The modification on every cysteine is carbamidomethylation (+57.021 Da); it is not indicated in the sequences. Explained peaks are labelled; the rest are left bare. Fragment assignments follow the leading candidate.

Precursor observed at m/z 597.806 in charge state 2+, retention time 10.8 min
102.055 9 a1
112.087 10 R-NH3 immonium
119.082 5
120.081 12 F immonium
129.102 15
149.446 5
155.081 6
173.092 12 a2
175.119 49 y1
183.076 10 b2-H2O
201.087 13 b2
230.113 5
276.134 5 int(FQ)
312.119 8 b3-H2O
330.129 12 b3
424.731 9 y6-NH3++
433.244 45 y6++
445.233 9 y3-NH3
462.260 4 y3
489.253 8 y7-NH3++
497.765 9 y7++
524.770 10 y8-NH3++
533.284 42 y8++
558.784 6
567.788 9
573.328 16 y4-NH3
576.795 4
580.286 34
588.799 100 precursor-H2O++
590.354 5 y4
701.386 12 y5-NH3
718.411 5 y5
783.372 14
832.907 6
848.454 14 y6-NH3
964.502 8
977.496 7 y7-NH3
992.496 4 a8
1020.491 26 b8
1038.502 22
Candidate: EAEFQKMRR 99%
Modifications: none | Calculated mass: 1193.5975 Da | Intensity explained: 77% | Cleavages seen: 7 of 8 | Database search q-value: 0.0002

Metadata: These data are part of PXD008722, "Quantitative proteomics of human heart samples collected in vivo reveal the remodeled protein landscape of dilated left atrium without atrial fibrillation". Sample: Homo sapiens. Sample conditions: material: right atrium biopsy; clinical group: mitral valve regurgitation; fraction: 9. Digested with trypsin. Instrument and fragmentation method: Q Exactive, HCD.